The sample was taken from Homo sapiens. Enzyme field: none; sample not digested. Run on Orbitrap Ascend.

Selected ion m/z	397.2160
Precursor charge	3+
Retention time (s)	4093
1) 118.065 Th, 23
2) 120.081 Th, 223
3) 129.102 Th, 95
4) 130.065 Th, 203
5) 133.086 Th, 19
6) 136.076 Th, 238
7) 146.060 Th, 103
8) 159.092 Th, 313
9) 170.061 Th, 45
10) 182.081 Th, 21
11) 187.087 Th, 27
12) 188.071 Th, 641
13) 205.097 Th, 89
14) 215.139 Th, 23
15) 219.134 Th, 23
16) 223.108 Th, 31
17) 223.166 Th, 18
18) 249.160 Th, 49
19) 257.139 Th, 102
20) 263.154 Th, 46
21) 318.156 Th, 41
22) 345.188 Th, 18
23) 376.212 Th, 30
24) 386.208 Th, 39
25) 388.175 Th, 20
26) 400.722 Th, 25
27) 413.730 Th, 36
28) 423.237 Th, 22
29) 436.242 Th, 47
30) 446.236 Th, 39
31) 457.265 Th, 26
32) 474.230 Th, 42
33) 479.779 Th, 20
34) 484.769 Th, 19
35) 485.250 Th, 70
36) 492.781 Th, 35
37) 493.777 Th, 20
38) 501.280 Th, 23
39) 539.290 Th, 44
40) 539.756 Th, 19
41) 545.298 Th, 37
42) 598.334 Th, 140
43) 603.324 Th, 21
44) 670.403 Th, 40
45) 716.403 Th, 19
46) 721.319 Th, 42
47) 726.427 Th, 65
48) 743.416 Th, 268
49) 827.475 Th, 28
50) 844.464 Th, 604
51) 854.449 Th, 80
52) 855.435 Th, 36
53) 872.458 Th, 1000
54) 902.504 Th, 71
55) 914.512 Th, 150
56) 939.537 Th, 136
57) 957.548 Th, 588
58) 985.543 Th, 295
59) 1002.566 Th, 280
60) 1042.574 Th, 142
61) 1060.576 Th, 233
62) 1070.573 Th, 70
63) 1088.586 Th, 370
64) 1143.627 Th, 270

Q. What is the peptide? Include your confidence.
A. TSRELRELW [very high, 99%]

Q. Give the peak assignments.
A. [(159.092, "imm. W"), (187.087, "y1-H2O+"), (205.097, "y1+"), (345.188, "b3+"), (446.236, "a4+"), (474.230, "b4+"), (501.280, "y7++"), (603.324, "y4+"), (716.403, "y5+"), (743.416, "b6+"), (844.464, "a7+"), (854.449, "b7-H2O+"), (855.435, "b7-NH3+"), (872.458, "b7+"), (957.548, "a8+"), (985.543, "b8+"), (1070.573, "y8-H2O+"), (1088.586, "y8+")]
Likely co-fragmented peptide: IYSTKLYRF (3+, m/z 397.56): y3+ 485.250, y4+ 598.334, y5+ 726.427, y6+ 827.475, y7+ 914.512